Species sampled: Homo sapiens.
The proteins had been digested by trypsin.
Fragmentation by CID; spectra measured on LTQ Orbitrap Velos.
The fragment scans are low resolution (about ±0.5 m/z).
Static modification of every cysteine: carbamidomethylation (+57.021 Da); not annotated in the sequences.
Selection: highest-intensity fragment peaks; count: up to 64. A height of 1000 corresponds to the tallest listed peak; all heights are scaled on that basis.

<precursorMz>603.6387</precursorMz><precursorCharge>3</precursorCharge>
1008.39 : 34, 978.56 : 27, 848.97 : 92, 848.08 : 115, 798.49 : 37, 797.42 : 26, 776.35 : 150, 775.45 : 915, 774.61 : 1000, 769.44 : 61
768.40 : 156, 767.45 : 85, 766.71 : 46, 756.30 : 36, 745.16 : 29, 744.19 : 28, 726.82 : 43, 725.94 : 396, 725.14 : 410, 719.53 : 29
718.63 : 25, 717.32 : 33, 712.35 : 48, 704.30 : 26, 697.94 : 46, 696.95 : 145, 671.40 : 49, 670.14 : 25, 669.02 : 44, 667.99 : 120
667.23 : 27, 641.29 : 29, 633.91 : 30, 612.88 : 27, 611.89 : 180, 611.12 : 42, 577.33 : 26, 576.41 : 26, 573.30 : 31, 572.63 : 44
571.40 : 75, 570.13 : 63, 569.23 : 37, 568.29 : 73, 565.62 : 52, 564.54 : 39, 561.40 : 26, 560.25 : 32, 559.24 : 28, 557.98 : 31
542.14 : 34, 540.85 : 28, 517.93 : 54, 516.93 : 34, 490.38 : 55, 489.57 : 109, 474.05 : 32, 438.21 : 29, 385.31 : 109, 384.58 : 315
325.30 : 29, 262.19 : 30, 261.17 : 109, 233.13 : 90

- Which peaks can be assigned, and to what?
  611.89 = y10^2+, 696.95 = y12^2+ +GI, 725.14 = y13^2+ +G, 774.61 = y14^2+ +V, 261.17 = b2 +IF, 641.29 = b12^2+, 233.13 = a2

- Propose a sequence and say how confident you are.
  1. IFVGGIPHNCGETELR(+10.01) | 99%

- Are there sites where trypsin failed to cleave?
  No, none.

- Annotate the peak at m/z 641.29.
  The m/z 641.29 peak is b12^2+, meaning the first 12 residues (IFVGGIPHNCGE), charge 2+.